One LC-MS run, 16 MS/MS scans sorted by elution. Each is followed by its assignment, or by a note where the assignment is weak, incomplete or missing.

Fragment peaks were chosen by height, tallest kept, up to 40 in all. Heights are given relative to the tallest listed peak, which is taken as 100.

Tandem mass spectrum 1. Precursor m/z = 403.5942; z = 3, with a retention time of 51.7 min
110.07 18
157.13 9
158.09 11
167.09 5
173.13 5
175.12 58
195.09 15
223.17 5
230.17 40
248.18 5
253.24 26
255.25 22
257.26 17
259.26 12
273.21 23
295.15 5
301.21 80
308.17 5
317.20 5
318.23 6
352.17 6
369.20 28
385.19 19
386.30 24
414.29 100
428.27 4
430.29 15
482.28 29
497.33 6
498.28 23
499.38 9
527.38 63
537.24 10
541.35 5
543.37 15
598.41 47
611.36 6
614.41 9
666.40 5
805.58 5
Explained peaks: -
Best match: unassigned

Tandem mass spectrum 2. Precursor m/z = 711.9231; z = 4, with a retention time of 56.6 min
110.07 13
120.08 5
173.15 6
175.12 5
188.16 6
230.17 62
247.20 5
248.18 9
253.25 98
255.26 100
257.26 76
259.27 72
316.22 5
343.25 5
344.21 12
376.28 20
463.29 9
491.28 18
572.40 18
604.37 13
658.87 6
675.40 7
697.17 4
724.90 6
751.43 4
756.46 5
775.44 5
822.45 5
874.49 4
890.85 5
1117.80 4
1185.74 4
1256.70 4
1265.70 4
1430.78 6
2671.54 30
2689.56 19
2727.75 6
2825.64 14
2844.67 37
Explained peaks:
230.17	tag ion
2844.67	precursor
376.28	y1
491.28	b2
572.40	y3
604.37	b3
344.21	b1
463.29	a2
675.40	b4
724.90	b9 2+
658.87	b8-NH3 2+
822.45	b11-NH3 2+
756.46	y11 2+
316.22	a1
120.08	imm(F)
874.49	b12 2+
Best match: [TMT6plex]-NFLAGK[TMT6plex]EDN[Deamidated]VISQIQRPVK[TMT6plex]
Estimated probability: 95%
Mods: a TMT 6/10/11-plex tag on the N-terminus, a TMT 6/10/11-plex tag on K6, deamidation on N9 and a TMT 6/10/11-plex tag on K19
Taxon: Pisum sativum

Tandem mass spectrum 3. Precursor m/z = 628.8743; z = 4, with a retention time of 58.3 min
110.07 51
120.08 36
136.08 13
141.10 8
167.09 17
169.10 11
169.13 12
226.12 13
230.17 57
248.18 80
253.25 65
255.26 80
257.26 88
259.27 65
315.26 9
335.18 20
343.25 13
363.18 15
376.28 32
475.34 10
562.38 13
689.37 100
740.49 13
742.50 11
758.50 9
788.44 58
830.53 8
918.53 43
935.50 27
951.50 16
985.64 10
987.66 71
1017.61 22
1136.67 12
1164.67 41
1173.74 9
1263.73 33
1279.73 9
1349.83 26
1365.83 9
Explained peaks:
689.37	b5
788.44	b6
230.17	tag ion
110.07	imm(H)
120.08	imm(F)
935.50	b7
363.18	internal-AGHP
343.25	b1
315.26	a1
Best match: [TMT6plex]-LSSGDVFVILAGHPVAVK[TMT6plex]ASS
Estimated probability: 65%

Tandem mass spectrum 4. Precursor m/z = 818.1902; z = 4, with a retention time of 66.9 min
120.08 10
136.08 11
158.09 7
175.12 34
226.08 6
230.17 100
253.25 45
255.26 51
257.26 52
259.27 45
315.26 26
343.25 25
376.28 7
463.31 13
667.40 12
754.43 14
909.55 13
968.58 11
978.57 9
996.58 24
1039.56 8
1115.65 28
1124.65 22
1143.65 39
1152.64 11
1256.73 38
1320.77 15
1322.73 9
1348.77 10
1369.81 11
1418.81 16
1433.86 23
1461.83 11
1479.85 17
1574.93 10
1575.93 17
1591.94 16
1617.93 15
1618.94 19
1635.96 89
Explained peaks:
230.17	tag ion
1143.65	b8
1256.73	b9
1115.65	a8
996.58	b7
754.43	y5
909.55	b6
463.31	y2
667.40	y4
968.58	a7
1369.81	b10
136.08	imm(Y)
120.08	imm(F)
978.57	b7-H2O
376.28	y1
Best match: [TMT6plex]-RPGQLQSFLLSGNQNQQNYLSGFSK[TMT6plex]
Estimated probability: 90%
Mods: a TMT 6/10/11-plex tag on the N-terminus and a TMT 6/10/11-plex tag on K25

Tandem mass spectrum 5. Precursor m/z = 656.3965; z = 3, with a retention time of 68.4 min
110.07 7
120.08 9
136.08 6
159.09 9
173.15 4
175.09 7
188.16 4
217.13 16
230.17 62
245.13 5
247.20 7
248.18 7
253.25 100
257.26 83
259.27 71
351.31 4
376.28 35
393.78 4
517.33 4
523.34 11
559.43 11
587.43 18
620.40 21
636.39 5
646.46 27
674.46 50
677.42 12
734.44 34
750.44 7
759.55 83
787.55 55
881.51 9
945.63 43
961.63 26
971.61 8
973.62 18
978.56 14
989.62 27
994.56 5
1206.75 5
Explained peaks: -
Best match: unknown

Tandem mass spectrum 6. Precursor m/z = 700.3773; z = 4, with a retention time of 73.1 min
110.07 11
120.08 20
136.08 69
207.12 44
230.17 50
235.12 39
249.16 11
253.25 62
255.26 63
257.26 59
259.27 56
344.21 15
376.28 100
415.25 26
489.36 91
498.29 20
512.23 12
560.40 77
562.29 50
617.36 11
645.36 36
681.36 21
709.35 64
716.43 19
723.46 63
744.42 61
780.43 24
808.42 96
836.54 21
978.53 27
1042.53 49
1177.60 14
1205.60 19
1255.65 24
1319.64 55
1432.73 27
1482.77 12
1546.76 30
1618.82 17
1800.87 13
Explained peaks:
376.28	y1
489.36	y2
560.40	y3
136.08	imm(Y)
723.46	y4
230.17	tag ion
836.54	y5
120.08	imm(F)
716.43	y11-H2O 2+
344.21	b1
512.23	internal-PHYN
110.07	imm(H)
Best match: [TMT6plex]-NTM[Oxidation]FVPHYNLN[Deamidated]ANSIIYALK[TMT6plex]
Estimated probability: 25%
Other possibilities: [TMT6plex]-NTM[Oxidation]FVPHYNLNAN[Deamidated]SIIYALK[TMT6plex] (confidence 25%); [TMT6plex]-NTM[Oxidation]FVPHYN[Deamidated]LNANSIIYALK[TMT6plex] (confidence 25%)

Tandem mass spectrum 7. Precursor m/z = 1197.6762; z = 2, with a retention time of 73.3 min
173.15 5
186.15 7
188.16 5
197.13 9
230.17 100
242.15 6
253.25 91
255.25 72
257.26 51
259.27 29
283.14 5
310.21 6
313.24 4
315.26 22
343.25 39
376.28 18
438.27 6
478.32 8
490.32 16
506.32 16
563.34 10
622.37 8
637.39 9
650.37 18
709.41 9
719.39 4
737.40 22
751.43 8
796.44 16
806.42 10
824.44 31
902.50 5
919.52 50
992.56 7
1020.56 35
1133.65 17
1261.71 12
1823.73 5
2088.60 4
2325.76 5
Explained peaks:
230.17	tag ion
919.52	y6
343.25	b1
1020.56	b8
824.44	b6
737.40	b5
315.26	a1
376.28	y1
650.37	b4
1133.65	b9
506.32	b2
796.44	a6
490.32	y2
1261.71	b10
806.42	b6-H2O
563.34	b3
637.39	y3
197.13	internal-PV
709.41	a5
751.43	y4
622.37	a4
478.32	a2
992.56	a8
310.21	internal-PVL
242.15	internal-LQ
438.27	internal-PVLQ
902.50	y6-NH3
283.14	internal-PAN
719.39	b5-H2O
Best match: [TMT6plex]-LYGSSSPVLQLTPANFNK[TMT6plex]
Estimated probability: 99%
Mods: a TMT 6/10/11-plex tag on the N-terminus and a TMT 6/10/11-plex tag on K18
Taxon: Pisum sativum

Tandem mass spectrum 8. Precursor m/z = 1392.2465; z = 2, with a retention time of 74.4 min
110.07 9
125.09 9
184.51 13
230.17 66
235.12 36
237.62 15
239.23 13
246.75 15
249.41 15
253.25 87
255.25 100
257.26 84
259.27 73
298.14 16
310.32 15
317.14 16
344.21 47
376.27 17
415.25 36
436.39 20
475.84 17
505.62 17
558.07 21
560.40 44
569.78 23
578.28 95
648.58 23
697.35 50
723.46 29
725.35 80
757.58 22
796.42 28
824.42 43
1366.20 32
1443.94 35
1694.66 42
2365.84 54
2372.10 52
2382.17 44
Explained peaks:
578.28	b3
725.35	b4
230.17	tag ion
697.35	a4
344.21	b1
560.40	y3
824.42	b5
415.25	b2
723.46	y4
796.42	a5
376.27	y1
110.07	imm(H)
Best match: [TMT6plex]-NAM[Dioxidation]FVPHYNLNANSIIYALK[TMT6plex]
Estimated probability: 40%

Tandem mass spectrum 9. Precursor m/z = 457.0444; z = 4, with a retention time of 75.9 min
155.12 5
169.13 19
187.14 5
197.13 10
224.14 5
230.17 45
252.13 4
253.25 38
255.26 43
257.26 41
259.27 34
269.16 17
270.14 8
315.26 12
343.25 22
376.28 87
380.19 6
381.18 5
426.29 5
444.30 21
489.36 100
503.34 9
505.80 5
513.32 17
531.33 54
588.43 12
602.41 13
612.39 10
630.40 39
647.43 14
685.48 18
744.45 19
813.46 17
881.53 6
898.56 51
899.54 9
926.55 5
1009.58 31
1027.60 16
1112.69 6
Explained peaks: -
Best match: no peptide assigned

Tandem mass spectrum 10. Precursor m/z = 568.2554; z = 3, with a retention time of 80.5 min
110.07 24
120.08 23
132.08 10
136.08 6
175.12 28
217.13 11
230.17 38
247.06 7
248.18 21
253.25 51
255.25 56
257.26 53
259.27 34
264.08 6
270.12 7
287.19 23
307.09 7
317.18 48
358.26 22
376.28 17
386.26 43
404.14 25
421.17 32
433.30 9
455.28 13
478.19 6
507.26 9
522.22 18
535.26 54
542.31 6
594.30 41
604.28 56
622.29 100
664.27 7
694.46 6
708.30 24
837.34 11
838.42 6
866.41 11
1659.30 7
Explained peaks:
622.29	b4
604.28	b4-H2O
535.26	b3
386.26	b2
594.30	a4
230.17	tag ion
421.17	y3
175.12	y1
404.14	y3-NH3
708.30	y5
287.19	b1
120.08	imm(F)
358.26	a2
522.22	y4
837.34	y6
866.41	b6
507.26	a3
247.06	internal-PC[+45.9877]
307.09	y2-NH3
838.42	a6
Best match: [+229.1629]-GVC[+45.9877]SPFEWTPC[+45.9877]R
Estimated probability: 90%
Taxon: Pisum sativum

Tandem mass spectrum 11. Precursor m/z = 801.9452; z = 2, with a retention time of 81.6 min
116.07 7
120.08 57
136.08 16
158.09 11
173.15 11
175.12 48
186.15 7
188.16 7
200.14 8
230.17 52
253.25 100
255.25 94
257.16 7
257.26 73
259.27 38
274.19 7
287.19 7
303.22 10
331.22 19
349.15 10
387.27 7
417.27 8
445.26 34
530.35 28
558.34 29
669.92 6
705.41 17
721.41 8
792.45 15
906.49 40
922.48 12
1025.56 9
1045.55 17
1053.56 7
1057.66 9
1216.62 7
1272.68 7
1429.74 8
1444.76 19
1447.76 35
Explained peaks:
120.08	imm(F)
230.17	tag ion
906.49	b6
445.26	b2
558.34	b3
530.35	a3
1045.55	y7
705.41	b4
136.08	imm(Y)
792.45	b5
349.15	internal-FSN
417.27	a2
Best match: [TMT6plex]-SQLFSNSYAK[TMT6plex]
Estimated probability: 75%

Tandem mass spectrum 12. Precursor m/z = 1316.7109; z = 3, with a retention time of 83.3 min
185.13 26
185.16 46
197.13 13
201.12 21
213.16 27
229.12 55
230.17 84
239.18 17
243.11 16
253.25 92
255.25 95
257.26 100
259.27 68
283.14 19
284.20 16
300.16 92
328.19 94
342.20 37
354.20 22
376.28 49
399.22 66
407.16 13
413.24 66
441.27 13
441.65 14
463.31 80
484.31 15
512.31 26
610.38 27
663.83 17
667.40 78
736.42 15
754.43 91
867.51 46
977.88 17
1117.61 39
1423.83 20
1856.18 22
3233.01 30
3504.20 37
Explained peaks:
328.19	b3
300.16	internal-DLA
754.43	y5
230.17	tag ion
463.31	y2
667.40	y4
413.24	internal-LDLA
376.28	y1
867.51	y6
185.16	a2
1117.61	y8
342.20	internal-LDL
610.38	y3
213.16	b2
512.31	b5
283.14	internal-PGQ
736.42	y5-H2O
484.31	a5
441.27	b4
Best match: VLDLAIPVNRPGQLQSFLLSGNQNQQSYLSGFSK[TMT6plex]
Estimated probability: 90%
Mods: a TMT 6/10/11-plex tag on K34

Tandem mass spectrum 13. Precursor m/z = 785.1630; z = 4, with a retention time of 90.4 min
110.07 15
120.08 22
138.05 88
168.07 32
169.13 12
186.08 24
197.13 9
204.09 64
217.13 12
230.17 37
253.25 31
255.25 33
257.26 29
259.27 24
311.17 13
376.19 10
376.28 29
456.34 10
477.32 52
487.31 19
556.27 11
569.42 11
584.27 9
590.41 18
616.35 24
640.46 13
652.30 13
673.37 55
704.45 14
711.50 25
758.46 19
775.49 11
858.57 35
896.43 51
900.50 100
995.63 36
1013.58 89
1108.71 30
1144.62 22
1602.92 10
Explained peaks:
477.32	y2
230.17	tag ion
376.28	y1
758.46	y5-NH3
775.49	y5
456.34	b2
Best match: [TMT6plex]-LLRALGEGDADASDSM[Oxidation]NDTLAQVATK[TMT6plex] picked at isotope +1
Estimated probability: 55%

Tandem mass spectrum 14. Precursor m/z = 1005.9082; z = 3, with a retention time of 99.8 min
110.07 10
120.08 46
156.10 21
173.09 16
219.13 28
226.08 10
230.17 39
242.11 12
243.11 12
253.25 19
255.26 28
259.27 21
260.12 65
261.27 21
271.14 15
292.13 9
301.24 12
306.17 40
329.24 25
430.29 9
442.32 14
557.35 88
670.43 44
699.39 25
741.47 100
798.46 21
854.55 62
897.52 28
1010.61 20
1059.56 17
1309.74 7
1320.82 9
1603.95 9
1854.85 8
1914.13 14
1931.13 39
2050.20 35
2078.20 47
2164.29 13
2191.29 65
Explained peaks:
120.08	imm(F)
230.17	tag ion
897.52	b7
699.39	b5
798.46	b6
1010.61	b8
110.07	imm(H)
430.29	b2
Best match: [TMT6plex]-LSPGDVVIIPAGHPVAITASSNLNLLAF
Estimated probability: 60%
Other possibilities: [TMT6plex]-LVDLALESGK[TMT6plex]IFDGEGFNYIK[TMT6plex] (confidence 10%)
Another sequence also explains some of the peaks.

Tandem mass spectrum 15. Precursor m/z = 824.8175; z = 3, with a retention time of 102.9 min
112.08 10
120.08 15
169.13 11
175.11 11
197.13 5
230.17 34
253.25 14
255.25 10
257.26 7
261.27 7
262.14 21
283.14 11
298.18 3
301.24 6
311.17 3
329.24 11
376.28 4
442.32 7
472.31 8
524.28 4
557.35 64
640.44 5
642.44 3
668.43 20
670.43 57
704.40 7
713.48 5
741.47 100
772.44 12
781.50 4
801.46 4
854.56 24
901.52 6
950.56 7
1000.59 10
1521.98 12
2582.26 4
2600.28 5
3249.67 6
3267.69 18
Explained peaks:
230.17	tag ion
120.08	imm(F)
772.44	y5
329.24	b1
442.32	b2
704.40	b4
301.24	a1
801.46	b5
376.28	y1
Best match: [+229.1629]-VIC[+45.9877]IPVVVAVVSPFPPSDK[+229.1629] picked at isotope +2
Estimated probability: 60%

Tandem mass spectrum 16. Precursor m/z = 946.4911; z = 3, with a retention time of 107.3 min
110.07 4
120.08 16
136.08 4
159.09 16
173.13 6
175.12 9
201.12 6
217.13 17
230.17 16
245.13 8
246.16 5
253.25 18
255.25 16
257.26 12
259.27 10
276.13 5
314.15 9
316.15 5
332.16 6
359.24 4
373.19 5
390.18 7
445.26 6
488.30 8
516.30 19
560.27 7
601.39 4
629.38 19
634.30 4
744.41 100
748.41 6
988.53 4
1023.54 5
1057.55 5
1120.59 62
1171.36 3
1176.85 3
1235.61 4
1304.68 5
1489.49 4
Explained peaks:
744.41	b5
1120.59	y9
629.38	b4
516.30	b3
217.13	internal-PF-CO
159.09	imm(W)
120.08	imm(F)
230.17	tag ion
314.15	internal-PFS-H2O
175.12	y1
245.13	internal-PF
488.30	a3
390.18	internal-FQN
560.27	internal-PFSLD
748.41	y6
173.13	internal-SL-CO
332.16	internal-PFS
201.12	internal-SL
445.26	b2
276.13	internal-FQ
1023.54	y8
316.15	internal-SLD
1057.55	b8-H2O
246.16	y2
373.19	internal-PFQ
359.24	y3
988.53	b7
1235.61	y10
601.39	a4
634.30	internal-PFQNF
Best match: [TMT6plex]-TNALDPFSLDLWDPFQNFQLAR
Estimated probability: 75%

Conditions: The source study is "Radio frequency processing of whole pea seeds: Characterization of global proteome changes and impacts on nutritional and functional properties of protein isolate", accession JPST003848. Sample species: Lathyrus oleraceus subsp. oleraceus. Conditions of this sample: material: seed protein isolate. The digesting enzyme was trypsin. Note that the instrument was Q Exactive.